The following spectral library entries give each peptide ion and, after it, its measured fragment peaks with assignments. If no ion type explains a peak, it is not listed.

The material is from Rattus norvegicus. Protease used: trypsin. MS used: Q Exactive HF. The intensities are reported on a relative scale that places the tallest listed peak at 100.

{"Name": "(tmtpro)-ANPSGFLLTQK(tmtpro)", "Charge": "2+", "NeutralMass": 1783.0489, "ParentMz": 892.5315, "peaks": {"120.081": [2, "F immonium"], "305.214": [9, "intact tag"], "348.257": [7, "a1+"], "376.251": [23, "b1+"], "451.320": [15, "y1+"], "462.299": [5, "a2+"], "490.294": [32, "b2+"], "502.266": [2, "PSGFL internal"], "579.378": [11, "y2+"], "587.349": [3, "b3+"], "674.379": [7, "b4+"], "680.426": [24, "y3+"], "731.401": [7, "b5+"], "793.510": [15, "y4+"], "850.474": [6, "a6+"], "878.469": [18, "b6+"], "883.526": [4, "p-H2O++"], "906.594": [10, "y5+"], "963.559": [3, "a7+"], "991.553": [21, "b7+"], "1053.663": [5, "y6+"], "1104.638": [18, "b8+"], "1110.685": [8, "y7+"], "1187.674": [2, "b9-H2O+"], "1197.716": [4, "y8+"], "1205.685": [7, "b9+"], "1294.770": [25, "y9+"], "1315.733": [2, "b10-H2O+"], "1333.743": [5, "b10+"], "1408.812": [8, "y10+"], "1784.054": [100, "p+"]}}
Assignment confidence: confident

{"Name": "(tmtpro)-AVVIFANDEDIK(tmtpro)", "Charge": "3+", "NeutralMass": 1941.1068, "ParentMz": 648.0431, "peaks": {"120.081": [59, "F immonium"], "186.087": [3, "AN internal"], "191.118": [4, "FA-CO internal"], "202.082": [1, "ND-CO internal"], "217.082": [2, "DE-CO internal"], "219.113": [4, "FA internal"], "230.077": [6, "ND internal"], "233.165": [2, "IF-CO internal"], "245.077": [4, "DE internal"], "261.160": [2, "IF internal"], "301.114": [4, "AND internal"], "305.215": [5, "intact tag"], "333.155": [2, "FAN internal"], "342.093": [2, "DED-H2O internal"], "348.256": [2, "a1+"], "359.120": [2, "NDE internal"], "360.104": [4, "DED internal"], "376.251": [12, "b1+"], "447.325": [3, "a2+"], "448.183": [3, "FAND internal"], "451.320": [64, "y1+"], "474.147": [3, "NDED internal"], "475.320": [32, "b2+"], "546.393": [5, "a3+"], "564.404": [25, "y2+"], "574.388": [92, "b3+"], "659.478": [4, "a4+"], "679.431": [22, "y3+"], "687.473": [100, "b4+"], "790.463": [4, "y4-H2O+"], "806.546": [4, "a5+"], "808.473": [10, "y4+"], "834.541": [25, "b5+"], "905.577": [8, "b6+"], "923.500": [7, "y5+"], "1019.620": [2, "b7+"], "1020.521": [2, "y6-NH3+"], "1037.544": [4, "y6+"], "1091.556": [1, "y7-NH3+"], "1108.582": [2, "y7+"], "1134.648": [3, "b8+"], "1361.694": [1, "b10-NH3+"], "1378.718": [1, "b10+"]}}
Assignment confidence: confident

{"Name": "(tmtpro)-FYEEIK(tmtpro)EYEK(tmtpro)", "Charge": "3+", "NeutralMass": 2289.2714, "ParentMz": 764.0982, "peaks": {"305.214": [68, "intact tag"], "424.288": [29, "a1+"], "451.320": [92, "y1+"], "452.283": [72, "b1+"], "580.363": [45, "y2+"], "615.346": [33, "b2+"], "743.426": [70, "y3+"], "744.386": [45, "b3+"], "773.952": [16, "y7++"], "845.436": [17, "a4+"], "872.470": [64, "y4+"], "873.429": [100, "b4+"], "986.517": [62, "b5+"], "1304.771": [51, "y5+"], "1418.816": [47, "b6+"], "1519.864": [15, "a7+"], "1547.860": [66, "b7+"], "1675.935": [21, "y8+"], "1839.973": [58, "b9+"]}}
Assignment confidence: confident

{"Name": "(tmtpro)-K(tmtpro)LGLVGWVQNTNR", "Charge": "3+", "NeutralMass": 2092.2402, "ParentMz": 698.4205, "peaks": {"159.092": [4, "W immonium"], "175.119": [11, "y1+"], "305.214": [5, "intact tag"], "487.226": [3, "y4-NH3+"], "504.252": [4, "y4+"], "580.391": [5, "b6-NH3++"], "585.310": [14, "y10-NH3++"], "632.311": [8, "y5+"], "709.521": [4, "a1+"], "731.380": [9, "y6+"], "737.517": [8, "b1+"], "850.600": [5, "b2+"], "907.622": [10, "b3+"], "917.458": [7, "y7+"], "974.480": [33, "y8+"], "992.711": [9, "a4+"], "1020.706": [16, "b4+"], "1073.550": [19, "y9+"], "1091.780": [4, "a5+"], "1119.775": [14, "b5+"], "1176.797": [13, "b6+"], "1186.633": [6, "y10+"], "1243.655": [24, "y11+"], "1334.881": [11, "a7+"], "1356.738": [24, "y12+"], "1362.875": [11, "b7+"], "1461.942": [8, "b8+"], "1590.001": [3, "b9+"], "2093.248": [100, "p+"]}}
Assignment confidence: confident